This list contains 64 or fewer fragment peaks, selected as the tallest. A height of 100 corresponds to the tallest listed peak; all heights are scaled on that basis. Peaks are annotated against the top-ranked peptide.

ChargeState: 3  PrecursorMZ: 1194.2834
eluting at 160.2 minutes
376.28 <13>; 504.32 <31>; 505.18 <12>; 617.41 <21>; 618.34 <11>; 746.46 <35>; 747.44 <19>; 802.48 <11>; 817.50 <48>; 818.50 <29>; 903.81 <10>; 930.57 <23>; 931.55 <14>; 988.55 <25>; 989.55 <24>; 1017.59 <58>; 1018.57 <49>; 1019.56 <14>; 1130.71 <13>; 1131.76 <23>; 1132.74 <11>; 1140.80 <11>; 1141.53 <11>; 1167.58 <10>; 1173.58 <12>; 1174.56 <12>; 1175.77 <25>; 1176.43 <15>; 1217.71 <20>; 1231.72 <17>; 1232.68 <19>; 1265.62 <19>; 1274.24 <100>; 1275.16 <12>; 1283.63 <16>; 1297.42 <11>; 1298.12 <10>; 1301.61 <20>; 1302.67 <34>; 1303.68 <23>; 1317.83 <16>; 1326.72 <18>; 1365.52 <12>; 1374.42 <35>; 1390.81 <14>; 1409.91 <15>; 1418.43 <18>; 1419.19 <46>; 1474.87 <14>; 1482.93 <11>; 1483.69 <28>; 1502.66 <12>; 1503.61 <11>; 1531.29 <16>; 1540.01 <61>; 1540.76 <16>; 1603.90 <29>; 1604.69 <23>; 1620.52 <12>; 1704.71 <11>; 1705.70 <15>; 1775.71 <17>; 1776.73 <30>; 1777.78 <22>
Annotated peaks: 376.28 is y1 +K(+229.16), 504.32 is y2 +Q, 617.41 is y3 +I, 746.46 is y4 +E, 817.50 is y5 +A, 930.57 is y6 +L, 1017.59 is y7 +S, 1130.71 is y8 +L, 1231.72 is y9 +T, 1302.67 is y10 +A, 903.81 is y14^2, 1140.80 is y19^2, 1297.42 is y22^2 +GQQ, 802.48 is b6, 988.55 is b7 +W, 1173.58 is b9 +GQ, 1301.61 is b10 +Q, 1502.66 is b12 +SN, 1704.71 is b14 +TT, 1175.77 is b20^2, 1418.43 is b25^2, 1482.93 is b26^2 +E, 1283.63 is b10-H2O, 505.18 is y2+i, 618.34 is y3+i, 747.44 is y4+i, 818.50 is y5+i, 931.55 is y6+i, 1303.68 is y10+i, 1503.61 is b12+i
Candidate sequences:
  (+229.16)-LPSSSTWGQQSNTTAC(+57.02)QSQATLSLAEIQK(+229.16) (almost certain, 99%)
Mods: a TMT 6/10/11-plex tag on the N-terminus, carbamidomethylation on C16 and a TMT 6/10/11-plex tag on K29; Chemical formula: C146[13C]8H252N40[15N]2O53S; Calculated mass: 3579.8245 Da; Cleavages seen: 17 of 28; Protein match: GRB10-interacting GYF protein 2 (GIGYF2, Q6Y7W6); Protein positions: 923-951; Organism: Homo sapiens

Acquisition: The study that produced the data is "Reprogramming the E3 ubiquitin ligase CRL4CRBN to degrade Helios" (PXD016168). In terms of species, the sample is from Homo sapiens. Sample details: run type: fraction series; strain: Jurkat; material: cells; health: T-cell acute lymphoblastic leukemia cell line; time: 4 hours; tmt channels: vehicle (DMSO) x3, ALV1 1 µM, ALV2 1 µM; fraction: 4. The protein sample was treated with trypsin for digestion. The spectra come from Orbitrap Fusion Lumos, and fragmentation was by CID. MS2 resolution: low (0.5 m/z tolerance).